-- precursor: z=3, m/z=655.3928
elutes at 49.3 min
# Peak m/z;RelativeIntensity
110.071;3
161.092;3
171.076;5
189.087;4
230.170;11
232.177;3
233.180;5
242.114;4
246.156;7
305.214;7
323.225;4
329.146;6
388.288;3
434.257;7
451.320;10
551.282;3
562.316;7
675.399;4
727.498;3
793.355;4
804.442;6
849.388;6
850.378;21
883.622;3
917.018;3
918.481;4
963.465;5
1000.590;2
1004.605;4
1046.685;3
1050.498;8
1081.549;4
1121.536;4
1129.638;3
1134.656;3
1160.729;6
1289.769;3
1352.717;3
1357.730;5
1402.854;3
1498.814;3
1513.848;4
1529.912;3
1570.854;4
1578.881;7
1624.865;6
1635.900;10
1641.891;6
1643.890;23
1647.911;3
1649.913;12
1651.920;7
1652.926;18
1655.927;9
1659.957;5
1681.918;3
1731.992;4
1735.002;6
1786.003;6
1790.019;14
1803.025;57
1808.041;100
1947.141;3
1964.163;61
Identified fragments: 305.214 [cleaved tag], 434.257 [b(1)], 451.320 [y(1)], 562.316 [b(2)], 675.399 [b(3)], 804.442 [b(4)], 883.622 [y(2)], 918.481 [b(5)], 1046.685 [y(3)], 1081.549 [b(6)], 1160.729 [y(4)], 1289.769 [y(5)], 1402.854 [y(6)], 1513.848 [b(7)], 1964.163 [precursor]
Suggested sequence: [TMTpro]-EQIENYK[TMTpro]K[TMTpro]
Confidence in the match: probable, 90%
PTMs: a TMTpro tag on the N-terminus, a TMTpro tag on K7 and a TMTpro tag on K8 | Elemental formula: C70[13C]21H149N15[15N]6O25 | Monoisotopic mass: 1963.1560 Da | Precursor mass error: +0.3 ppm | Explained intensity: 23% | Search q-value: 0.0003 | Protein match: Alpha-(1,6)-fucosyltransferase (Fut8, Q6EV76) | Species: Rattus norvegicus | Precursor neutral mass: 1963.157 Da | Residues whose order the peaks leave open: none

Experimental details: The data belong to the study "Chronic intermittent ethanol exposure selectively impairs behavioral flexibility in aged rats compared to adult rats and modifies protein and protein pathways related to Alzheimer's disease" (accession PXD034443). Sample species: Rattus norvegicus. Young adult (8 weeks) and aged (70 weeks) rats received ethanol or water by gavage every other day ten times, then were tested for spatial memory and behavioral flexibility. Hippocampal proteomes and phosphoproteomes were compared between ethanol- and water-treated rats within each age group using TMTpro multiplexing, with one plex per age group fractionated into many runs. Sample details: material: hippocampus; time: young adult (8 weeks old at start); tmt mix: ethanol gavage and water gavage rats; fraction: 4. Protease for the digest: trypsin. The instrument used was Q Exactive HF.